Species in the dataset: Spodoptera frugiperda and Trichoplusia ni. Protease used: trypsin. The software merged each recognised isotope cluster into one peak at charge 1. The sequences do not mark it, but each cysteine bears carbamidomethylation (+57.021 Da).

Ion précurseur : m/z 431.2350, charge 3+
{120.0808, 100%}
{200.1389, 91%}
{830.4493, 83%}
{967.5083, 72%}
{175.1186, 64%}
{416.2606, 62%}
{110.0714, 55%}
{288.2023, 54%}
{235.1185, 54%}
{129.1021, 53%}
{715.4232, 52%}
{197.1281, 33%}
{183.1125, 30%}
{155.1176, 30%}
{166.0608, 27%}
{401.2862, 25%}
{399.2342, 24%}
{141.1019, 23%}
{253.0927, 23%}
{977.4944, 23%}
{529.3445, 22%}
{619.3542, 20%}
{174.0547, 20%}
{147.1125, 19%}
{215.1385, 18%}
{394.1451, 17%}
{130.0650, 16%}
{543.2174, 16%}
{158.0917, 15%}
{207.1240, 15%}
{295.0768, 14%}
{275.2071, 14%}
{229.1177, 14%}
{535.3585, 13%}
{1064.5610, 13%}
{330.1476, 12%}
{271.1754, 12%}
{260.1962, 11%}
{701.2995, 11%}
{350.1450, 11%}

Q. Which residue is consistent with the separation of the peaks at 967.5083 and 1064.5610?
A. Peak-to-peak difference 97.0527; matches proline (P), residue mass 97.0528.

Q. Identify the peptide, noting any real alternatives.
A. NLPHDWLQLR - confident

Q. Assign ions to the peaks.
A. 200.14 a2 | 830.45 y6 | 967.51 y7 | 175.12 y1 | 416.26 y3 | 110.07 imm. H | 288.20 y2 | 235.12 int(PH) | 715.42 y5 | 399.23 y3-NH3 | 253.09 int(HD) | 529.34 y4 | 158.09 y1-NH3 | 207.12 int(PH-CO) | 1064.56 y8 | 271.18 y2-NH3 | 350.15 int(PHD)